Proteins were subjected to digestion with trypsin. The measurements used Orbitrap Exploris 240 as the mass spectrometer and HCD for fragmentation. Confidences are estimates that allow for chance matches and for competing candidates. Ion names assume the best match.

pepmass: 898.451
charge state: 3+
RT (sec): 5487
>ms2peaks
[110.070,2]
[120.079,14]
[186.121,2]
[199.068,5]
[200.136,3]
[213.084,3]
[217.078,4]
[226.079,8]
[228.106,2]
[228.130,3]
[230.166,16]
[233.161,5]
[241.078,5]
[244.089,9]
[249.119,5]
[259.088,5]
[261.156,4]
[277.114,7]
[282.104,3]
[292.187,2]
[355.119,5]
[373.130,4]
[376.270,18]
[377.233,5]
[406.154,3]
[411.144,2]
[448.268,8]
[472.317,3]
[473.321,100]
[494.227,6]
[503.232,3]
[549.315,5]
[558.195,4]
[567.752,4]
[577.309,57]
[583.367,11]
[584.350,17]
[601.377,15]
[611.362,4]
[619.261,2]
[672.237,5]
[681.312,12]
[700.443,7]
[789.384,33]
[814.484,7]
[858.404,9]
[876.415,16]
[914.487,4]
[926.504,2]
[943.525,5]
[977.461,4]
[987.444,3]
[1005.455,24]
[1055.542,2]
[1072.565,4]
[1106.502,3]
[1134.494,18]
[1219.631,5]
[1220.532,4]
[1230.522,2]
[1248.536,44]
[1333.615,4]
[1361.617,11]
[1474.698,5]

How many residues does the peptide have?
The peptide has 19 residues.

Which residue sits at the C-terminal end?
K, that is, lysine.

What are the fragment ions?
y1 +K[+229.1629]: 376.270
y2 +P: 473.321
y3 +Q: 601.377
y4 +V: 700.443
y5 +N: 814.484
y6 +E: 943.525
y7 +E: 1072.565
y8 +F: 1219.631
b1 +[+229.1629]-F: 377.233
b2 +A: 448.268
b3 +E: 577.309
b5 +PD: 789.384
b6 +S: 876.415
b7 +E: 1005.455
b8 +E: 1134.494
b9 +N: 1248.536
b10 +I: 1361.617
b11 +L: 1474.698
y3-H2O: 583.367
y3-NH3: 584.350
y6-NH3: 926.504
y7-NH3: 1055.542
b6-H2O: 858.404
b7-H2O: 987.444
b9-H2O: 1230.522
a3: 549.315
a7: 977.461
a8: 1106.502
a10: 1333.615
internal SE-H2O: 199.068
internal NI-CO: 200.136
internal PD: 213.084
internal SE: 217.078
internal EN-H2O: 226.079
internal NI: 228.130
internal LF-CO: 233.161
internal EE-H2O: 241.078
internal EN: 244.089
internal FE-CO: 249.119
internal EE: 259.088
internal LF: 261.156
internal FE: 277.114
internal EEN-H2O: 355.119
internal EEN: 373.130
internal FEE: 406.154
internal PDSEE: 558.195
internal PDSEEN: 672.237
immonium F: 120.079
intact tag: 230.166

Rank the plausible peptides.
[+229.1629]-FAEPDSEENILFEENVQPK[+229.1629] [0.99]

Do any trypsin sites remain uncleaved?
No site was missed.

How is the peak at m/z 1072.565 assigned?
At m/z 1072.565: y7, corresponding to the last 7 residues (EENVQPK), charge 1+.